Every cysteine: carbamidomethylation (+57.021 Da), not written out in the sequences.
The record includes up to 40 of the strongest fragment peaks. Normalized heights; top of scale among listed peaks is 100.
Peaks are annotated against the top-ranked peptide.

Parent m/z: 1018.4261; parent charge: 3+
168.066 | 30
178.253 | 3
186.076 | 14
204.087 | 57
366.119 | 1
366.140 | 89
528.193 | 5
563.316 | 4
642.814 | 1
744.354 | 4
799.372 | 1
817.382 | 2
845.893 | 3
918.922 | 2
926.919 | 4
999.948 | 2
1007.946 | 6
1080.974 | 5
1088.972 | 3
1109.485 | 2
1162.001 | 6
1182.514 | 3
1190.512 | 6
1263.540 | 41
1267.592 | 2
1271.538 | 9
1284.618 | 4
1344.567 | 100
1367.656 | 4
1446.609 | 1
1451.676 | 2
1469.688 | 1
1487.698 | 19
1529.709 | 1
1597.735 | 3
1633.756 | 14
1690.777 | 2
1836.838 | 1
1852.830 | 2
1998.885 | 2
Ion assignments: none made
Peptide: no confident match

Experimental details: The biological material was derived from Homo sapiens. Digestion enzyme: trypsin. Acquisition details: instrument Orbitrap Fusion Lumos, fragmentation HCD.